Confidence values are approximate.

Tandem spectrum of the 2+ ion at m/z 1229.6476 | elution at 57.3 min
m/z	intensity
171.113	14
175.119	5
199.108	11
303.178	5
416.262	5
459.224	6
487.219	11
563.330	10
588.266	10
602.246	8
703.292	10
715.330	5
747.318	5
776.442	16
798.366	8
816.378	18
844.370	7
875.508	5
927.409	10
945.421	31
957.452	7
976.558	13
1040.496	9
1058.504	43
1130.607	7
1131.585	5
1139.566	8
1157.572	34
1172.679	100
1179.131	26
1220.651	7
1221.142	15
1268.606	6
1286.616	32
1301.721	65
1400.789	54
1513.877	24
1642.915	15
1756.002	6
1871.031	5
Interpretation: TPPYEDLEIVEPVTVNVFLQR 99%
Precursor error: +0.6 ppm
Matched intensity: 97%
Precursor neutral mass: 2457.281 Da
Annotated peaks: y10 at 1172.679, y11 at 1301.721, y12 at 1400.789, b9 at 1058.504, b10 at 1157.572, b11 at 1286.616, b8 at 945.421, y20^2 at 1179.131, y13 at 1513.877, b7 at 816.378, y6 at 776.442, y14 at 1642.915, parent-NH3^2 at 1221.142, a2 at 171.113, y8 at 976.558, int(PPYE) at 487.219, b2 at 199.108, b5 at 588.266, b8-H2O at 927.409, y4 at 563.330, b6 at 703.292, b9-H2O at 1040.496, int(PPYED) at 602.246, b7-H2O at 798.366, b10-H2O at 1139.566, parent-H2O^2 at 1220.651, y19^2 at 1130.607, b11-H2O at 1268.606, y15 at 1756.002, b4 at 459.224, y1 at 175.119, y7 at 875.508, y3 at 416.262, int(PYEDLE) at 747.318, y2 at 303.178, y16 at 1871.031, int(PPYEDL) at 715.330

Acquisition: Experimental condition: run type: standard. Which fragmentation method? HCD. Sample: chemically synthesised peptides.